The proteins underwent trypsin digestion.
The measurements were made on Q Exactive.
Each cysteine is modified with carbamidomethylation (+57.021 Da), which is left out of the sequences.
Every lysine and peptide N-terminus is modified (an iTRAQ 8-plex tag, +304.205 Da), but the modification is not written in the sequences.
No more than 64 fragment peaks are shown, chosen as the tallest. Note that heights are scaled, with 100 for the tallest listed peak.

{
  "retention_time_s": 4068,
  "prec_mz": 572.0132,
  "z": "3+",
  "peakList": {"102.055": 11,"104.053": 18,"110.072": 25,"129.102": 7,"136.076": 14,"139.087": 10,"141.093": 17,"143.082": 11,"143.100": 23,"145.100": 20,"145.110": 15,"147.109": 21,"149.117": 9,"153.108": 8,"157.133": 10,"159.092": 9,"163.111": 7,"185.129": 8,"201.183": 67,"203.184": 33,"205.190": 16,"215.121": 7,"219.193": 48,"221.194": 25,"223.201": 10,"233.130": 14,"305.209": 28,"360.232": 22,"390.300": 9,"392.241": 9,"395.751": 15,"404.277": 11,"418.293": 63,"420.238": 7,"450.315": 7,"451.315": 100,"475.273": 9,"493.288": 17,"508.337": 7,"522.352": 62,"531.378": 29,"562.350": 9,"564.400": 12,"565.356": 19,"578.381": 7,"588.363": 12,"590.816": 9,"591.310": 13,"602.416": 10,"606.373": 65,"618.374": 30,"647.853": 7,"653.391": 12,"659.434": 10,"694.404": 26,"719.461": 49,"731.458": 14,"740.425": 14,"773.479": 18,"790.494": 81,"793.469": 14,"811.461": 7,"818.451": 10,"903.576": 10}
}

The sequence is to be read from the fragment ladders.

Precursor (3+) at m/z 572.0132: neutral mass 1713.018 Da.

y series, C-terminal end first, starting from the mass of water plus a proton (19.018):
y1 451.315: +432.297 = K(+304.21)
y2 522.352: +71.037 = A
y3 653.391: +131.039 = M
y4 740.425: +87.034 = S
y5 811.461: +71.036 = A
Interval from the last y ion to the full peptide (MH+): 902.56 = a gap of unknown composition

We read the b series from the N-terminus, starting from a proton (1.007):
b1 392.241: +391.234 = S with the terminal +304.21
b2 493.288: +101.047 = T
b3 606.373: +113.085 = L/I
b4 719.461: +113.088 = L/I
b5 790.494: +71.033 = A
b6 903.576: +113.082 = L/I

matched_peptide = STLLALASMAK; calculated_mass = 1713.032 Da. Telling L from I takes more than these masses.

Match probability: 0.99
What each peak is: 451.32 is y1; 522.35 is y2; 653.39 is y3; 740.43 is y4; 811.46 is y5; 392.24 is b1; 493.29 is b2; 606.37 is b3; 719.46 is b4; 790.49 is b5; 903.58 is b6; 588.36 is b3-18; 578.38 is a3; 104.05 is imm. M; 305.21 is cleaved tag